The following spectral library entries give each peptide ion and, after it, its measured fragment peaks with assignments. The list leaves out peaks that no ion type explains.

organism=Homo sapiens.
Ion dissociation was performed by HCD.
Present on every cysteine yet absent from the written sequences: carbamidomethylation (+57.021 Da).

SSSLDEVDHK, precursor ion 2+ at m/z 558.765
110.072=26 H immonium
129.102=20 y1-H2O
147.077=36 a2
147.113=22 y1
157.061=10 b2-H2O
173.129=33 internal SL-CO
175.072=33 b2
201.124=8 internal SL
244.094=43 b3-H2O
262.105=12 b3
266.162=27 y2-H2O
284.172=63 y2
357.177=9 b4-H2O
399.201=26 y3
428.213=9 y7^2
462.726=24 y8-H2O^2
471.732=28 y8^2
498.267=19 y4
515.248=17 y9^2
609.305=19 y5-H2O
627.315=32 y5
724.331=10 y6-H2O
742.339=100 y6
855.425=48 y7
942.456=48 y8
Confidence: very strong, 99%

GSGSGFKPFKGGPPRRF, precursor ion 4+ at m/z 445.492
117.065=30 a2
120.080=54 F immonium
127.049=10 b2-H2O
145.060=25 b2
184.071=11 b3-H2O
276.169=6 internal FK
386.886=7 y10^3
393.719=13 y7^2
457.767=12 y8^2
497.615=11 y13^3
526.625=15 y14^3
531.298=11 y9^2
545.632=23 y15^3
571.314=9 y10-NH3^2
579.827=100 y10^2
643.874=14 y11^2
769.404=6 y7-NH3
Confidence: very strong, 99%